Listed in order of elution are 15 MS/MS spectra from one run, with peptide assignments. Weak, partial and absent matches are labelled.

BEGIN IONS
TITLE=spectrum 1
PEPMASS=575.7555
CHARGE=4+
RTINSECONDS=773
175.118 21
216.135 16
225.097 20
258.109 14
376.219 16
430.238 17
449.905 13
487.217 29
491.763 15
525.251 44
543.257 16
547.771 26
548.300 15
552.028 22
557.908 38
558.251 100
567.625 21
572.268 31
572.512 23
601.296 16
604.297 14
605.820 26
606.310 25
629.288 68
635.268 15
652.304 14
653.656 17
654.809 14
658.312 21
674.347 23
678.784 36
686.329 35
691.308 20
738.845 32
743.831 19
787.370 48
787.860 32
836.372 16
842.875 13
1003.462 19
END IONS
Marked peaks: 376.219 is y4 | 606.310 is y6 +TE | 557.908 is y16+++ | 487.217 is b5 | 558.251 is b6 +A | 629.288 is b7 +A | 1003.462 is y11-H3PO4 | 738.845 is y15-H3PO4++ | 787.370 is y16-H3PO4++ | 601.296 is a7 | 258.109 is DAA internal
Candidate: KGEGDAAPSEEKAGS(+79.97)AETESAAK
Est. probability: 65%
Runners-up: KGEGDAAPS(+79.97)EEKAGSAETESAAK - 20%; KGEGDAAPSEEKAGSAET(+79.97)ESAAK - 5%
The site of the modification is ambiguous.

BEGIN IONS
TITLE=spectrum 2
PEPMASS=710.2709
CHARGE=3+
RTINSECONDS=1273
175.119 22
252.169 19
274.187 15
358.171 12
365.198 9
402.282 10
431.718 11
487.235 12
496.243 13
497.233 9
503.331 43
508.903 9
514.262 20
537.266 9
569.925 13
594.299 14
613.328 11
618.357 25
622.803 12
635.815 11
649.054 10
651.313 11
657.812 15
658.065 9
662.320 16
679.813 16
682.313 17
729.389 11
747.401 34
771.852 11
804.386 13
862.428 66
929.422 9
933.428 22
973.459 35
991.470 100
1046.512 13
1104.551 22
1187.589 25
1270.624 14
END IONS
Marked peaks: 175.119 is y1 +R | 804.386 is y7 | 933.428 is y8 +E | 1046.512 is y9 +I
Candidate: ESS(+79.97)DS(+79.97)TNTTIEDEDAKAR
Est. probability: 10%
Runners-up: ES(+79.97)SDS(+79.97)TNTTIEDEDAKAR - 10%; ES(+79.97)S(+79.97)DSTNTTIEDEDAKAR - 10%; ESS(+79.97)DST(+79.97)NTTIEDEDAKAR - 5%; anything else - 65%
The site of the modification is ambiguous.

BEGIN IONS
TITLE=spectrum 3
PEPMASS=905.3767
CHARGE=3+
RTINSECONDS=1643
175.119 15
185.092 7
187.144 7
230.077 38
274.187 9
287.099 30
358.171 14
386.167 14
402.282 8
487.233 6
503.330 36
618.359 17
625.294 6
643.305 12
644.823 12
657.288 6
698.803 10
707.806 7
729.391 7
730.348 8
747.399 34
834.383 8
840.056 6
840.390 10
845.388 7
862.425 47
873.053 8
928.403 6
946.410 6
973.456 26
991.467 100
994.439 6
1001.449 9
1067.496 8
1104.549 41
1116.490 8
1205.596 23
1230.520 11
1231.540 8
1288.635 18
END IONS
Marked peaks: 175.119 is y1 +R | 274.187 is y2 +V | 402.282 is y3 +K | 503.330 is y4 +T | 618.359 is y5 +D | 747.399 is y6 +E | 862.425 is y7 +D | 991.467 is y8 +E | 1104.549 is y9 +I | 1205.596 is y10 +T | 230.077 is b2 +ND | 287.099 is b3 +G | 386.167 is b4 +V | 643.305 is b6 +KE | 946.410 is b9 +SSE | 729.391 is y6-H2O | 973.456 is y8-H2O | 487.233 is y8-H2O++ | 1288.635 is y11-H3PO4 | 644.823 is y11-H3PO4++ | 625.294 is b6-H2O | 928.403 is b9-H2O | 1230.520 is b12-H3PO4 | 358.171 is a4
Candidate: NDGVKESSES(+79.97)TNT(+79.97)TIEDEDTKVR
Est. probability: 50%
Runners-up: NDGVKESSEST(+79.97)NT(+79.97)TIEDEDTKVR - 15%; NDGVKESS(+79.97)ESTNT(+79.97)TIEDEDTKVR - 10%; NDGVKESSES(+79.97)T(+79.97)NTTIEDEDTKVR - 5%; anything else - 20%
The site of the modification is ambiguous.

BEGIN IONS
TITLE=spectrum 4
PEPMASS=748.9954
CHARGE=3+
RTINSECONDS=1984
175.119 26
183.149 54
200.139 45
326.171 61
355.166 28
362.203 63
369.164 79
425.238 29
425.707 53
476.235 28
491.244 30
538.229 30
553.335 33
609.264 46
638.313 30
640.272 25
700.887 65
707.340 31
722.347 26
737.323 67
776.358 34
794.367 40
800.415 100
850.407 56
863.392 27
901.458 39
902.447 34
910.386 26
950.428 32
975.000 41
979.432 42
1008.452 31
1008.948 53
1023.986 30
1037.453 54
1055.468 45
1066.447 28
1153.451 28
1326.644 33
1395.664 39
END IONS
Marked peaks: 362.203 is y3 +SQK | 491.244 is y4 +E | 638.313 is y5 +F | 1153.451 is y10 | 1066.447 is y19++ | 326.171 is b3 +IPD | 722.347 is b7 | 850.407 is b8 +Q | 425.707 is b8++ | 707.340 is y6-H3PO4 | 794.367 is y7-H3PO4 | 1055.468 is y10-H3PO4 | 183.149 is a2 | 538.229 is PDSTH internal | 609.264 is PDSTHA internal
Candidate: IPDSTHAQLESSSSS(+79.97)FESQK
Est. probability: 70%
Runners-up: IPDSTHAQLESSSS(+79.97)SFESQK - 15%; IPDSTHAQLESSS(+79.97)SSFESQK - 5%
The site of the modification is ambiguous.

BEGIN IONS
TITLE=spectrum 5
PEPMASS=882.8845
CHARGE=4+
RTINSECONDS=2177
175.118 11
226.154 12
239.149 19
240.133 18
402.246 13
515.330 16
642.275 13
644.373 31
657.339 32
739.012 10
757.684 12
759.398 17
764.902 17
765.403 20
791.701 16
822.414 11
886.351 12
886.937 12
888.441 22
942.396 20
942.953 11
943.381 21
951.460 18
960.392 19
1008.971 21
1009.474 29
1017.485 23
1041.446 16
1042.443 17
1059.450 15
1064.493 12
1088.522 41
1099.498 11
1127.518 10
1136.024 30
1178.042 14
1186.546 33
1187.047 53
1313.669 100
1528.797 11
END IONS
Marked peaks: 175.118 is y1 +R | 402.246 is y3 +LN | 515.330 is y4 +I | 644.373 is y5 +E | 759.398 is y6 +D | 888.441 is y7 +E | 1017.485 is y8 +E | 1088.522 is y9 +A | 1313.669 is y11 +PK | 657.339 is y11++ | 1528.797 is y13 +SK | 764.902 is y13++ | 822.414 is y14++ +D | 886.937 is y15++ +E | 951.460 is y16++ +E | 1008.971 is y17++ +D | 960.392 is b9 | 1059.450 is b10 +V | 942.953 is y16-NH3++ | 1064.493 is y18-NH3++ | 1136.024 is y20-H3PO4++ | 1186.546 is y21-H3PO4++ | 239.149 is b2-H2O | 240.133 is b2-NH3 | 642.275 is b6-NH3 | 1041.446 is b10-H2O | 226.154 is KP internal | 765.403 is y13++ isotope | 1009.474 is y17++ isotope | 1042.443 is b10-H2O isotope | 1187.047 is y21-H3PO4++ isotope
Candidate: QKSDAEEDGVTGS(+79.97)QDEEDSKPKAEEDEILNR
Est. probability: 95%
Calculated mass: 3527.5061 Da
Mass error: +0.8 ppm

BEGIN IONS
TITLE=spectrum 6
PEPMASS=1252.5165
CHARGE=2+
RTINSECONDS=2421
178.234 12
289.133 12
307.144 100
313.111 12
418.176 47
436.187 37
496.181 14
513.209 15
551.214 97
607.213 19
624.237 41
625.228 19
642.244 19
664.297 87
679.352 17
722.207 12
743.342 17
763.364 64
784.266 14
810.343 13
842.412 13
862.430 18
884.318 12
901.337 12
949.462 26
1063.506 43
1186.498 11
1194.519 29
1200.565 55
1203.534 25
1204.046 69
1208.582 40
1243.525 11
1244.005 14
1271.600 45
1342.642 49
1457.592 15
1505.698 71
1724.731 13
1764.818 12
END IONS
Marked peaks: 307.144 is y2 +C(+57.02)K | 436.187 is y3 +E | 551.214 is y4 +D | 664.297 is y5 +I | 763.364 is y6 +V | 862.430 is y7 +V | 949.462 is y8 +S | 1063.506 is y9 +N | 1200.565 is y10 +H | 1271.600 is y11 +A | 1342.642 is y12 +A | 1505.698 is y13 +Y | 1764.818 is y15 +C(+57.02)V | 289.133 is y2-H2O | 418.176 is y3-H2O | 313.111 is b3-H2O | 642.244 is b6-H3PO4 | 722.207 is b6-H2O | 901.337 is b8-H3PO4 | 1457.592 is b13-H3PO4 | 1203.534 is precursor-H3PO4++ | 1243.525 is precursor-H2O++ | 1244.005 is precursor-NH3++ | 1204.046 is precursor-H3PO4++ isotope
Candidate: ESNS(+79.97)NQC(+57.02)VYAAHNSVVIDEC(+57.02)K
Est. probability: 60%
Runners-up: ES(+79.97)NSNQC(+57.02)VYAAHNSVVIDEC(+57.02)K - 40%
The site of the modification is ambiguous.

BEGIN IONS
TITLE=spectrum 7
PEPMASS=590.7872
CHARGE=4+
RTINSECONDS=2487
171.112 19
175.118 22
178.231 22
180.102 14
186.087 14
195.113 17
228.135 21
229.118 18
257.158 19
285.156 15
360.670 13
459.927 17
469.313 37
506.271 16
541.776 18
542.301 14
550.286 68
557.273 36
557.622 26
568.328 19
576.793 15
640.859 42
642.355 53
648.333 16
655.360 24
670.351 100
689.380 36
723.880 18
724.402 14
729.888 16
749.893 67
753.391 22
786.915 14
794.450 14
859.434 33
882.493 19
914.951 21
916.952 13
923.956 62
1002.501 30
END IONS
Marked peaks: 568.328 is y5 | 655.360 is y6 +S | 882.493 is y8 +NL | 640.859 is y12++ | 689.380 is y13++ +P | 459.927 is y13+++ | 171.112 is b2 +LG | 228.135 is b3 +G | 723.880 is y14-H3PO4++
Candidate: LGGAVEDSSS(+79.97)PPSTLNLSGAHRK
Est. probability: 45%
Runners-up: LGGAVEDS(+79.97)SSPPSTLNLSGAHRK - 25%; LGGAVEDSS(+79.97)SPPSTLNLSGAHRK - 15%
The site of the modification is ambiguous.

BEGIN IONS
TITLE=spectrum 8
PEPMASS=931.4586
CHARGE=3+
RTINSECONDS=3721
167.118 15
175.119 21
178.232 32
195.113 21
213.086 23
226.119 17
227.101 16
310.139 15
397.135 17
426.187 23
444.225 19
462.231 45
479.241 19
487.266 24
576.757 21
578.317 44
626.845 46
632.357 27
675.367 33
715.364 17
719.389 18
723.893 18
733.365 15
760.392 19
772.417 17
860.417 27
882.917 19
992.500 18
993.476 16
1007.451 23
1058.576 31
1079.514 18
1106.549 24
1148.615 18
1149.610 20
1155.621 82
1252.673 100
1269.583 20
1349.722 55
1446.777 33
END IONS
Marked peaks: 632.357 is y6 | 719.389 is y7 +S | 1058.576 is y10 +PEI | 1155.621 is y11 +P | 578.317 is y11++ | 1252.673 is y12 +P | 626.845 is y12++ | 1349.722 is y13 +P | 675.367 is y13++ | 1446.777 is y14 +P | 723.893 is y14++ | 772.417 is y15++ +P | 1148.615 is y23-H3PO4++ | 213.086 is b2-H2O | 310.139 is b3-H2O | 860.417 is b9-H3PO4 | 167.118 is PP-CO internal | 195.113 is PP internal | 227.101 is PE internal
Candidate: ETPAPPPST(+79.97)PPPPPPPPPEISPSTSLK
Est. probability: 45%
Runners-up: ETPAPPPS(+79.97)TPPPPPPPPPEISPSTSLK - 25%; ET(+79.97)PAPPPSTPPPPPPPPPEISPSTSLK - 20%
The site of the modification is ambiguous.

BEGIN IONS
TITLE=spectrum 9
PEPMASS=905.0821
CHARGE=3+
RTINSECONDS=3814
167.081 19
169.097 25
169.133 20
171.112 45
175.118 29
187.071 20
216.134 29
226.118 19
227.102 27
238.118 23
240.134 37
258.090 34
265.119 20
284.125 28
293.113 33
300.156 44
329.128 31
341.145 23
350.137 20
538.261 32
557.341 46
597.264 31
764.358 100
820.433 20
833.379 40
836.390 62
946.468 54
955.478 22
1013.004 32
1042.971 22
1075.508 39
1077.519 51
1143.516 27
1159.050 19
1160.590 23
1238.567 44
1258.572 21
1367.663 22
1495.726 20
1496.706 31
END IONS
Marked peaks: 175.118 is y1 +R | 538.261 is y4 +AYE | 764.358 is y6 +PE | 171.112 is b2 +LG | 300.156 is b3 +E | 833.379 is y7-H3PO4 | 946.468 is y8-H3PO4 | 1075.508 is y9-H3PO4 | 1238.567 is y10-H3PO4 | 350.137 is GEY internal
Candidate: LGEYEDVSKVEKYEIS(+79.97)PEAYER
Est. probability: 90%
Calculated mass: 2712.2208 Da
Mass error: +1.4 ppm

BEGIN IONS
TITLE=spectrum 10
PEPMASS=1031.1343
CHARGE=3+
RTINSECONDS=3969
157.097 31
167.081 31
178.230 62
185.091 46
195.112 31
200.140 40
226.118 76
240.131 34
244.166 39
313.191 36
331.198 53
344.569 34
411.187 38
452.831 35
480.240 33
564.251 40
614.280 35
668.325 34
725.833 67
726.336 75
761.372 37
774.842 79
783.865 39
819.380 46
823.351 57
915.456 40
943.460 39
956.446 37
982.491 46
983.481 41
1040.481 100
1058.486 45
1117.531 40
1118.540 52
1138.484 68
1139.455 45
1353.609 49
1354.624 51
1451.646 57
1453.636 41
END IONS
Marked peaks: 244.166 is y2 +PK | 331.198 is y3 +S | 819.380 is y7 | 1058.486 is y10 +PAA | 823.351 is y15++ | 915.456 is b8 | 1117.531 is b10 +MA | 313.191 is y3-H2O | 157.097 is y3-H2O++ | 1040.481 is y10-H2O | 1353.609 is y13-H3PO4 | 725.833 is y14-H3PO4++ | 411.187 is ESPP internal | 726.336 is y14-H3PO4++ isotope | 1118.540 is b10 isotope | 1354.624 is y13-H3PO4 isotope
Candidate: KTPQSLEMMAIESPPPS(+79.97)EPAAAEC(+57.02)QSPK
Est. probability: 55%
Runners-up: KTPQSLEMMAIESPPPSEPAAAEC(+57.02)QS(+79.97)PK - 25%; KTPQSLEMMAIES(+79.97)PPPSEPAAAEC(+57.02)QSPK - 5%
The site of the modification is ambiguous.

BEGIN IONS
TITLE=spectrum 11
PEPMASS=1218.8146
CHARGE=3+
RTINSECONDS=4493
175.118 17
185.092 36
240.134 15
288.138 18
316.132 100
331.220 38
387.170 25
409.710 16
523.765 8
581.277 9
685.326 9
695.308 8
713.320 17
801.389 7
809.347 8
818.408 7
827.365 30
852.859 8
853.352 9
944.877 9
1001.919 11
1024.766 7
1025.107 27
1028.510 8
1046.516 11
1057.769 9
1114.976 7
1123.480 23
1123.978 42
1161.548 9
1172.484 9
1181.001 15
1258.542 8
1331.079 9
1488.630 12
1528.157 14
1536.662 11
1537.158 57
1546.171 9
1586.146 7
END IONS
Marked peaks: 175.118 is y1 +R | 331.220 is y2 +R | 818.408 is y7 | 409.710 is y7++ | 1046.516 is y9 +EV | 523.765 is y9++ | 1161.548 is y10 +D | 581.277 is y10++ | 185.092 is b2 +(+42.01)-AA | 316.132 is b3 +M | 387.170 is b4 +A | 801.389 is y7-NH3 | 1028.510 is y9-H2O | 852.859 is y15-H3PO4++ | 288.138 is a3
Candidate: (+42.01)-AAMAPGGGGSGSGVNPFLS(+79.97)DS(+79.97)DEDDDEVAATEDRR
Est. probability: 40%
Runners-up: (+42.01)-AAMAPGGGGS(+79.97)GSGVNPFLSDS(+79.97)DEDDDEVAATEDRR - 20%; (+42.01)-AAMAPGGGGSGS(+79.97)GVNPFLSDS(+79.97)DEDDDEVAATEDRR - 15%; anything else - 25%
The site of the modification is ambiguous.

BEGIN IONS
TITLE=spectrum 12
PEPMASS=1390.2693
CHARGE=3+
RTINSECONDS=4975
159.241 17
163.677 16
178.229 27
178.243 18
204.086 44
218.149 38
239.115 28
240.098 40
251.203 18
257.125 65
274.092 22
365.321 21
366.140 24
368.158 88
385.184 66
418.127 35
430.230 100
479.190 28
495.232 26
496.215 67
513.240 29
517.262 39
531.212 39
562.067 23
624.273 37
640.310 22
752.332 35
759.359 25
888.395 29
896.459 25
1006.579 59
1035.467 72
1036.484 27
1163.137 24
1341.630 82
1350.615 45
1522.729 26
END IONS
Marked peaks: 218.149 is y2 +AK | 430.230 is y4 +PD | 517.262 is y5 +S | 759.359 is y7 +NQ | 888.395 is y8 +E | 1035.467 is y9 +F | 1350.615 is y12 +SEV | 257.125 is b2 +QQ | 385.184 is b3 +Q | 513.240 is b4 +Q | 239.115 is b2-H2O | 240.098 is b2-NH3 | 368.158 is b3-NH3 | 495.232 is b4-H2O | 496.215 is b4-NH3 | 624.273 is b5-NH3 | 752.332 is b6-NH3
Candidate: QQQQQQQQQQQEQQHS(+79.97)SFEDELSEVFENQSPDAK
Est. probability: 45%
Runners-up: QQQQQQQQQQQEQQHSS(+79.97)FEDELSEVFENQSPDAK - 45%
The site of the modification is ambiguous.

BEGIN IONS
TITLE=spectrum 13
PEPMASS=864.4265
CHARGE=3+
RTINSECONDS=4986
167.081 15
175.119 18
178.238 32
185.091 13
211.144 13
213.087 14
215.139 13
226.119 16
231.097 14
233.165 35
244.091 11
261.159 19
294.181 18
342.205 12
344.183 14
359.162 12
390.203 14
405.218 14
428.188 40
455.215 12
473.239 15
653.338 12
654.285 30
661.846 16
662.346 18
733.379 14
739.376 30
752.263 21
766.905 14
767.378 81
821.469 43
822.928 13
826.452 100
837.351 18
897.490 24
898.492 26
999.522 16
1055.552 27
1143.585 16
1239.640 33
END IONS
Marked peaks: 175.119 is y1 +R | 826.452 is y7 | 897.490 is y8 +A | 1055.552 is y10 +GT | 1239.640 is y12 +PS | 767.378 is y14++ +LT(+79.97) | 261.159 is b2 +FL | 390.203 is b3 +E | 733.379 is b6 +TEL | 405.218 is y7-NH3++ | 661.846 is y13-H3PO4++ | 766.905 is y15-H3PO4++ | 473.239 is b4-H2O | 233.165 is a2 | 167.081 is PS-H2O internal | 185.091 is PS internal | 211.144 is PL internal | 213.087 is ET-H2O internal | 231.097 is ET internal | 342.205 is ELV internal | 344.183 is LET internal | 662.346 is y13-H3PO4++ isotope | 898.492 is y8 isotope
Candidate: FLETELVEPLT(+79.97)PSGTAPNQAQLR
Est. probability: 90%
Calculated mass: 2590.2680 Da
Mass error: -4.0 ppm

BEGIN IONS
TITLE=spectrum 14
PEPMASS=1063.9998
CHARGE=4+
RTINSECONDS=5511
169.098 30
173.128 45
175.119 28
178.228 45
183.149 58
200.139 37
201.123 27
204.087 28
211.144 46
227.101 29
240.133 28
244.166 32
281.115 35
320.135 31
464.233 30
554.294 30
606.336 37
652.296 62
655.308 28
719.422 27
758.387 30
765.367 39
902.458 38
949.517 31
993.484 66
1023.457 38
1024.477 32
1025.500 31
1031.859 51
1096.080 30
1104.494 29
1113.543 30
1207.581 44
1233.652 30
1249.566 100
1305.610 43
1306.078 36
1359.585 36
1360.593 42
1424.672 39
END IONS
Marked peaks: 464.233 is y4 | 652.296 is y6 +GM | 765.367 is y7 +I | 1023.457 is y9 +EE | 1249.566 is y11 +PE | 606.336 is b6 | 719.422 is b7 +I | 993.484 is b9 +C(+57.02)N | 1360.593 is y12-H2O
Candidate: GLVHQAIC(+57.02)NLNIT(+79.97)LPIYAKESESDQEPEEEIGMTSEK
Est. probability: 30%
Runners-up: GLVHQAIC(+57.02)NLNITLPIY(+79.97)AKESESDQEPEEEIGMTSEK - 15%; GLVHQAIC(+57.02)NLNITLPIYAKES(+79.97)ESDQEPEEEIGMTSEK - 5%; GLVHQAIC(+57.02)NLNITLPIYAKESES(+79.97)DQEPEEEIGMTSEK - 5%; anything else - 45%
The site of the modification is ambiguous.

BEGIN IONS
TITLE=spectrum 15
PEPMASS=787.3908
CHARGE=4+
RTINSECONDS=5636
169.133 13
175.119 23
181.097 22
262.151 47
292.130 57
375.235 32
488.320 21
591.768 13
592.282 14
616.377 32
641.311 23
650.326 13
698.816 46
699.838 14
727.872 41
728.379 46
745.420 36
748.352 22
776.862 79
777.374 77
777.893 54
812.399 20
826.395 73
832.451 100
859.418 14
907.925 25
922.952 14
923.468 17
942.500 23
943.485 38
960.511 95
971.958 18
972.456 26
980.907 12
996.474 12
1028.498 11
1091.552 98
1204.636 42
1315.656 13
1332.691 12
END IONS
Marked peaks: 175.119 is y1 +R | 262.151 is y2 +S | 375.235 is y3 +L | 488.320 is y4 +L | 616.377 is y5 +Q | 745.420 is y6 +E | 832.451 is y7 +S | 960.511 is y8 +Q | 1091.552 is y9 +M | 1204.636 is y10 +L | 1332.691 is y11 +Q | 591.768 is b11++ | 698.816 is b13++ +VD | 748.352 is b14++ +V | 776.862 is b15++ +G | 826.395 is b16++ +V | 907.925 is b17++ +Y | 971.958 is b18++ +Q | 1028.498 is b19++ +L | 942.500 is y8-H2O | 943.485 is y8-NH3 | 1315.656 is y11-NH3 | 727.872 is b15-H3PO4++ | 292.130 is YQ internal | 728.379 is b15-H3PO4++ isotope | 972.456 is b18++ isotope
Candidate: GPHAKVS(+79.97)PVNDVDVGVYQLMQSEQLLSR
Est. probability: 99%
Calculated mass: 3145.5267 Da
Mass error: +2.3 ppm

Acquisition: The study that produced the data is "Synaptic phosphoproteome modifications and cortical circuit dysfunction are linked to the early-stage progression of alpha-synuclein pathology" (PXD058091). Source organism: Mus musculus. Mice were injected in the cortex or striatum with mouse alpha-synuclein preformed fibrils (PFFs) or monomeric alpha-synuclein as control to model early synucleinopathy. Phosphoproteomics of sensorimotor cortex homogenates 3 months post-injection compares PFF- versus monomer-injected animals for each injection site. Sample conditions: strain: C57; material: sensorimotor cortex homogenate; treatment: alpha-synuclein preformed fibrils; time: 3 months post-injection; extract: phosphopeptide enrichment (PolyMAC). The proteins underwent trypsin digestion. Recorded with HCD fragmentation (instrument: Orbitrap Fusion Lumos).